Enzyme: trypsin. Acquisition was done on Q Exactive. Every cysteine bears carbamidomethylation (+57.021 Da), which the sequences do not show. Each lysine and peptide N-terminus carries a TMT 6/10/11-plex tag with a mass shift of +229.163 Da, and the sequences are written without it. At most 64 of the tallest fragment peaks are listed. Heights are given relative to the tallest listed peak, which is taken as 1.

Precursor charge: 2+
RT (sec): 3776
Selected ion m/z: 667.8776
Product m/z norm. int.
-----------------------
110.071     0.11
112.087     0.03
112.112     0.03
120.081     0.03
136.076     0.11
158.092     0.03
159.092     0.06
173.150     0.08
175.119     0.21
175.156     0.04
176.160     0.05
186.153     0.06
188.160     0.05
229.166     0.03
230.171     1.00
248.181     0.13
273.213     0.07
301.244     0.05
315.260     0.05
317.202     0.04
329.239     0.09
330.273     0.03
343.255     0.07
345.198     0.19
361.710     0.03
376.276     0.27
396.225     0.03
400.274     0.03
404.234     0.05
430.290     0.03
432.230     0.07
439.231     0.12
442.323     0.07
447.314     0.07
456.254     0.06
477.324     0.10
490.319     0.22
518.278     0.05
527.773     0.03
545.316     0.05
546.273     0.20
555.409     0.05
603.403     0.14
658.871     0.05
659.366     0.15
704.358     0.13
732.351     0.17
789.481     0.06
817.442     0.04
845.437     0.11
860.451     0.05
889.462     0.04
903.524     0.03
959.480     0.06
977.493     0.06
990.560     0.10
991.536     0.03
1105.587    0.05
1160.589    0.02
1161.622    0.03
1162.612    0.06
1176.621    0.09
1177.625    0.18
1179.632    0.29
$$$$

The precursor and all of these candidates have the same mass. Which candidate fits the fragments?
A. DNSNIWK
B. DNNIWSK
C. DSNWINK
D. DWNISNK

DSNWINK, labeled C.

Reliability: 0.99
Assigned peaks: 159.092 (imm(W)) | 230.171 (cleaved tag) | 317.202 (a1) | 345.198 (b1) | 376.276 (y1) | 404.234 (a2) | 432.230 (b2) | 490.319 (y2) | 518.278 (a3) | 546.273 (b3) | 603.403 (y3) | 658.871 (parent-H2O++) | 659.366 (parent-NH3++) | 704.358 (a4) | 732.351 (b4) | 789.481 (y4) | 817.442 (a5) | 845.437 (b5) | 903.524 (y5) | 959.480 (b6) | 990.560 (y6)